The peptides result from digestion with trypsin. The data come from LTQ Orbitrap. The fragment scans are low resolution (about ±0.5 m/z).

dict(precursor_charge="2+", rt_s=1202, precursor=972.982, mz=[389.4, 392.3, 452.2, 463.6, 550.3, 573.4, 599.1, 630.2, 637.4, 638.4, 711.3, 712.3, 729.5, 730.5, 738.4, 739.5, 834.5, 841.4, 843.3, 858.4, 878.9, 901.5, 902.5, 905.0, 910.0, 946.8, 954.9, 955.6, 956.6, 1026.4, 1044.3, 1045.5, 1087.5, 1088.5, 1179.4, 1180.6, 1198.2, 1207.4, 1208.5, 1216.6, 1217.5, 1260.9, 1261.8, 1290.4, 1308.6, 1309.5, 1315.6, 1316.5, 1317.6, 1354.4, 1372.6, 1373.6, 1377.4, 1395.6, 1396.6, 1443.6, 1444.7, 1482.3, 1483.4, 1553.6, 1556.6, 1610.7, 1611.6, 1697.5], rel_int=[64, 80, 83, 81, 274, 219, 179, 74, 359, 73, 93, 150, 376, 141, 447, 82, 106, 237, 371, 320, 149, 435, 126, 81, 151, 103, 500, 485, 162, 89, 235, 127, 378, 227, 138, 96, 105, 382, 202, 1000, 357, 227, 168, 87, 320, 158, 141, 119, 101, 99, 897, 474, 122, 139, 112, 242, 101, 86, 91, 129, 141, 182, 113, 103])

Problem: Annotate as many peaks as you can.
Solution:
392.3: y4
550.3: y6 +SA
637.4: y7 +S
738.4: y8 +T
901.5: y9 +Y
1087.5: y11 +DA
1216.6: y12 +E
1315.6: y13 +V
1372.6: y14 +G
1443.6: y15 +A
1556.6: y16 +L
843.3: y17(2+) +Q
389.4: b3 +FLQ
573.4: b5 +LA
630.2: b6 +G
729.5: b7 +V
858.4: b8 +E
1207.4: b11 +DAY
1308.6: b12 +T
1395.6: b13 +S
1553.6: b15 +SA
1610.7: b16 +G
711.3: b7-H2O
712.3: b7-NH3
841.4: b8-NH3
638.4: y7+i
730.5: b7+i
739.5: y8+i
902.5: y9+i
1088.5: y11+i
1208.5: b11+i
1217.5: y12+i
1309.5: b12+i
1316.5: y13+i
1373.6: y14+i
1396.6: b13+i
1444.7: y15+i
1611.6: b16+i

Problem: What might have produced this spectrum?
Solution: FLQLAGVEDAYTSSAGSTK
ID confidence: near certain
Runners-up: none in contention

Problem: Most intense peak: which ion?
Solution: The signal at m/z 1216.6 is annotated y12: the last 12 residues (EDAYTSSAGSTK), charge 1+.

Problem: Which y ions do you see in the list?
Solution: y4, y6, y7, y8, y9, y11, y12, y13, y14, y15, y16 and y17.